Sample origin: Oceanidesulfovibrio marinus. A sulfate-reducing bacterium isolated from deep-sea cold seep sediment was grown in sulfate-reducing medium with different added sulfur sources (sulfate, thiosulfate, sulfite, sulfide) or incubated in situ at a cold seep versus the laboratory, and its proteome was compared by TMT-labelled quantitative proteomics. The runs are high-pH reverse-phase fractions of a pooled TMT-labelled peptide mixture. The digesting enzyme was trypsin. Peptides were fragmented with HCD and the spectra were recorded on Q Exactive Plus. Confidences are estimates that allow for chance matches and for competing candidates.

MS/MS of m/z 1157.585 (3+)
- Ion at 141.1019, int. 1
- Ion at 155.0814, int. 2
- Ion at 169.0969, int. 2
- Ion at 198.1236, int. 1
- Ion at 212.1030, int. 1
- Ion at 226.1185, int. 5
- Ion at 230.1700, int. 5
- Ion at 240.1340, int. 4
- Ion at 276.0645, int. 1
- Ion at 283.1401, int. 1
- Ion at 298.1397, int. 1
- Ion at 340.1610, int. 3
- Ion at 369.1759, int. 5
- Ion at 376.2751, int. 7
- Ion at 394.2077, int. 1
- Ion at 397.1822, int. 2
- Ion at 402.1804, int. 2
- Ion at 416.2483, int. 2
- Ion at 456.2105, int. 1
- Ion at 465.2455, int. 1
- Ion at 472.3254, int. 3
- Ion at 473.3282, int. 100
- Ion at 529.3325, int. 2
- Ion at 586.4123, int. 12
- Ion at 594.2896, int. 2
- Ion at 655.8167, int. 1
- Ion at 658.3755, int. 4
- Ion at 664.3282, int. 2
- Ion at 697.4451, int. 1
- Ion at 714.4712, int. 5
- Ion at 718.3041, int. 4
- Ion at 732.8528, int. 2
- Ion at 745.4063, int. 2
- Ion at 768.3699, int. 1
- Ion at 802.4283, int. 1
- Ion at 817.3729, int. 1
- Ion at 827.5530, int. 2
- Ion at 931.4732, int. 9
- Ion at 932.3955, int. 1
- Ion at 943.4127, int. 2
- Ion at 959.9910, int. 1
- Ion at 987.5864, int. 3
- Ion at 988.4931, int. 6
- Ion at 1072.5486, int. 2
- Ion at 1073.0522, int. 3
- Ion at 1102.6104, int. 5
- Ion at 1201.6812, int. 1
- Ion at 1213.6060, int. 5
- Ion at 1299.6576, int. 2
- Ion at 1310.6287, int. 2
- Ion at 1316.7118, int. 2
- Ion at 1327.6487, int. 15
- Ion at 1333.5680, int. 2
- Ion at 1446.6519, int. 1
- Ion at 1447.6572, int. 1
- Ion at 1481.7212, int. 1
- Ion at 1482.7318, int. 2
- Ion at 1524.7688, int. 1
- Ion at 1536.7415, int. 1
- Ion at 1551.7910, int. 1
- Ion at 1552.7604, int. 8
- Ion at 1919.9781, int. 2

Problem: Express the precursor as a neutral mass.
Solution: 3469.733 Da, i.e. (m/z − 1.00728) × 3.

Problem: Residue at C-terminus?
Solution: Lysine [K].

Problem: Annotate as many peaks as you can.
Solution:
* 376.2751 = y1
* 473.3282 = y2
* 586.4123 = y3
* 714.4712 = y4
* 827.5530 = y5
* 987.5864 = y6
* 1102.6104 = y7
* 1201.6812 = y8
* 1316.7118 = y9
* 959.9910 = y15(2+)
* 1072.5486 = y18(2+)
* 416.2483 = b1
* 529.3325 = b2
* 658.3755 = b3
* 745.4063 = b4
* 802.4283 = b5
* 931.4732 = b6
* 988.4931 = b7
* 1213.6060 = b9
* 1327.6487 = b10
* 1481.7212 = b12
* 1552.7604 = b13
* 697.4451 = y4-17
* 1310.6287 = b10-17
* 1299.6576 = a10
* 1524.7688 = a13
* 141.1019 = internal AP-28
* 155.0814 = internal GP
* 169.0969 = internal AP
* 198.1236 = internal PQ-28
* 212.1030 = internal NP
* 226.1185 = internal PQ
* 240.1340 = internal APA
* 276.0645 = internal DC(+57.02)
* 283.1401 = internal GPQ
* 340.1610 = internal PQN
* 369.1759 = internal PAAE
* 394.2077 = internal PGAPA
* 397.1822 = internal GPQN
* 402.1804 = internal C(+57.02)LQ
* 456.2105 = internal PAAES
* 465.2455 = internal PGAPAA
* 230.1700 = intact tag
* 1073.0522 = y18(2+) isotope
* 1482.7318 = b12 isotope

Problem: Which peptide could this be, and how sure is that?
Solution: (+229.16)-WLESGEGPQNPGAPAAESFDVDC(+57.02)LQIPK(+229.16)
Confidence: 99%

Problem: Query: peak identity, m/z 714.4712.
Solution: The signal at m/z 714.4712 is annotated y4: the last 4 residues (QIPK), charge 1+.

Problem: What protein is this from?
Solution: Transcriptional regulator (E8L03_01525, A0ABX6NAR7), residues 63 to 90.

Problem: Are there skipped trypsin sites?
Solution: Count: 0.

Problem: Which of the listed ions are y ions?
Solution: y1, y2, y3, y4, y5, y6, y7, y8, y9, y15 and y18.